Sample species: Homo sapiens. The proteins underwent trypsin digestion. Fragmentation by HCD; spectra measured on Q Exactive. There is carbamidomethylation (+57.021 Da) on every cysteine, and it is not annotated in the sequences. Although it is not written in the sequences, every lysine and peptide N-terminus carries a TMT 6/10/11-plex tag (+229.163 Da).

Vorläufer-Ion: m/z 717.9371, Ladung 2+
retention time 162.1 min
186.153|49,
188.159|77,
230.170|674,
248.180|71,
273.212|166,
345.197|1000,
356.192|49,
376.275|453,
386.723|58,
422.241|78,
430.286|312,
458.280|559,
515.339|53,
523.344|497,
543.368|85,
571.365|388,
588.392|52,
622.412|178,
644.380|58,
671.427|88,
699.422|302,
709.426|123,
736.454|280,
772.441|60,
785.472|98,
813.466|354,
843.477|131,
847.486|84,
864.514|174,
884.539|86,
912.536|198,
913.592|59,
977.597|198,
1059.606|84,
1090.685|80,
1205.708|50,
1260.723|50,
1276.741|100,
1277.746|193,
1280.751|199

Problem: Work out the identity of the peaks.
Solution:
ion	m/z
y_1	376.275
y_2	523.344
y_3	622.412
y_4	736.454
y_5	864.514
y_6	977.597
y_7	1090.685
b_1	345.197
b_2	458.280
b_3	571.365
b_4	699.422
b_5	813.466
b_6	912.536
b_7	1059.606
y_5-NH3	847.486
a_2	430.286
a_3	543.368
a_4	671.427
a_5	785.472
a_6	884.539
prec-NH3++	709.426
int(LQN)	356.192
tag ion	230.170

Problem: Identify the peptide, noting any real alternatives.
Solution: DILQNVFK
Confidence: 99%